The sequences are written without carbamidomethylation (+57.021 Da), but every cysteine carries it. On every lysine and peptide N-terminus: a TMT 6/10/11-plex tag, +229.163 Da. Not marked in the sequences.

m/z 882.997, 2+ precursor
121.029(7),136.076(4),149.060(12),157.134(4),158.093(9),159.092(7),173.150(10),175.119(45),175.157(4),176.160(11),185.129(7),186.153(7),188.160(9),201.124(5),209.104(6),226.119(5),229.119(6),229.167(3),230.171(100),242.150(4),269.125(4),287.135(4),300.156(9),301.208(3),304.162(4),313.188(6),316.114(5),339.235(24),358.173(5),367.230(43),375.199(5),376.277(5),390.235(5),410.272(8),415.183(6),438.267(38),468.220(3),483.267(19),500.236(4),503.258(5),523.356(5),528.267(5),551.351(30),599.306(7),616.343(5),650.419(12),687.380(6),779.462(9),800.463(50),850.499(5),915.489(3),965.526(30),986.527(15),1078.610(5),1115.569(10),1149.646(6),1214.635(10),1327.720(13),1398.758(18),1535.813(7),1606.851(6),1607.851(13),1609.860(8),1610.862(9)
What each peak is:
| m/z | ion |
|---|---|
| 157.134 | AL-CO internal |
| 158.093 | y1-NH3+ |
| 175.119 | y1+ |
| 185.129 | AL internal |
| 201.124 | VE-CO internal |
| 229.119 | VE internal |
| 230.171 | whole tag |
| 242.150 | IQ internal |
| 287.135 | y2-NH3+ |
| 300.156 | VEA internal |
| 304.162 | y2+ |
| 313.188 | AIQ internal |
| 316.114 | EAD internal |
| 339.235 | a1+ |
| 358.173 | y3-NH3+ |
| 367.230 | b1+ |
| 375.199 | y3+ |
| 410.272 | a2+ |
| 415.183 | VEAD internal |
| 438.267 | b2+ |
| 483.267 | b7++ |
| 503.258 | y4+ |
| 523.356 | a3+ |
| 551.351 | b3+ |
| 616.343 | y5+ |
| 650.419 | b4+ |
| 687.380 | y6+ |
| 779.462 | b5+ |
| 800.463 | y7+ |
| 850.499 | b6+ |
| 915.489 | y8+ |
| 965.526 | b7+ |
| 986.527 | y9+ |
| 1078.610 | b8+ |
| 1115.569 | y10+ |
| 1149.646 | b9+ |
| 1214.635 | y11+ |
| 1327.720 | y12+ |
| 1398.758 | y13+ |
Top candidate: HALVEADIAIQAER [99%]
Modifications: only the fixed ones
Molecular formula: C74[13C]4H130N21[15N]O24
Monoisotopic mass: 1763.9733 Da
Intensity explained: 78%
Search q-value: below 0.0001
Observed mass: 1763.979 Da

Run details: The origin of the sample is Mus musculus. The sample: material: spinal cord, Triton X-100 insoluble fraction; extract: 0.5% Triton X-100 insoluble fraction. Cleaved with trypsin. The mass spectrometer was Orbitrap Fusion Lumos.